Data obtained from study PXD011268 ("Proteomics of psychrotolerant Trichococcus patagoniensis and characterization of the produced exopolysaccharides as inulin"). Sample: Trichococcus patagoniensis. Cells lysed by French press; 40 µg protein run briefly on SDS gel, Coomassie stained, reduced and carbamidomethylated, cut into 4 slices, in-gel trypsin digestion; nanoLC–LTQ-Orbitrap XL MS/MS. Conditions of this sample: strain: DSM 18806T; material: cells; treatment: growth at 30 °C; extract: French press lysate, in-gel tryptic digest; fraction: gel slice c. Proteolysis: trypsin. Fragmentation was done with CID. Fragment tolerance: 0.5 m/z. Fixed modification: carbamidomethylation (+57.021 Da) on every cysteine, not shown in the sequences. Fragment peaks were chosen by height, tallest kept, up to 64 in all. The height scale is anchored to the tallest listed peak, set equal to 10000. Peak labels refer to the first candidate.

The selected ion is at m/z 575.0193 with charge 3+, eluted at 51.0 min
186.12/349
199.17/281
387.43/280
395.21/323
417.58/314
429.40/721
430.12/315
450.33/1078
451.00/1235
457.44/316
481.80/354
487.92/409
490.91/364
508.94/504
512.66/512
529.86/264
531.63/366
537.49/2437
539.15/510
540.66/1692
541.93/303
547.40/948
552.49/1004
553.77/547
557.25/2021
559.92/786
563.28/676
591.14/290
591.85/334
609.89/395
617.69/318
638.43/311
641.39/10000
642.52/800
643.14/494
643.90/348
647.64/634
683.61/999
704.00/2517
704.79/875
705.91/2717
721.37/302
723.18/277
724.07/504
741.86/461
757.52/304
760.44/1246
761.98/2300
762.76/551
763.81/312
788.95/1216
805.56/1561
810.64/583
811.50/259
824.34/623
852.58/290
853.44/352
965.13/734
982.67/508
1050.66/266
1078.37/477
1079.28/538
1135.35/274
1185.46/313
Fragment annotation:
| m/z | ion |
|---|---|
| 450.33 | y8++ |
| 641.39 | y12++ |
| 705.91 | y13++ +K |
| 761.98 | y14++ +L |
| 805.56 | y15++ +S |
| 537.49 | y15+++ |
| 638.43 | b6+ |
| 490.91 | b9++ +ADR |
| 547.40 | b10++ +L |
| 704.00 | b13++ +AEL |
| 760.44 | b14++ +L |
| 788.95 | b15++ +G |
| 186.12 | y2-H2O+ |
Top candidate: LSLKPVADRLAELLGK
Estimated confidence: confident
Modifications: none
Elemental formula: C78H139N21O22
Calculated monoisotopic mass: 1722.0404 Da
Mass error: -2.5 ppm
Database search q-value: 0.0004
Precursor neutral mass: 1722.036 Da